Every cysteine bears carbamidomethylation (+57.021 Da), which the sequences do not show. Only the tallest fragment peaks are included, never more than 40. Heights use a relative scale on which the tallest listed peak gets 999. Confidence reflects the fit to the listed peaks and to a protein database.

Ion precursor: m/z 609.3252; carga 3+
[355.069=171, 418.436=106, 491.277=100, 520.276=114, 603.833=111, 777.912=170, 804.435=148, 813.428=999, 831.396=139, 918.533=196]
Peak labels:
m/z 491.277: y5
m/z 918.533: y9
m/z 777.912: y14++
m/z 813.428: y15++ +A
Peptide matches:
  SLAEDTYKAIDKGSLSK (confidence 90%)
Matched intensity: 65%
From protein: Outer envelope pore protein 16-1, chloroplastic (OEP161, Q9ZV24)
Position in protein: 44-60
Neutral mass: 1824.954 Da
Order not shown by the fragments: S1-L2, E4-K8, A9-K12, G13-K17

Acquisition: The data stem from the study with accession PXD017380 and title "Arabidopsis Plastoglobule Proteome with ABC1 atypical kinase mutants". Source organism: Arabidopsis thaliana. Digestion protease: trypsin. Instrument for these spectra: Q Exactive.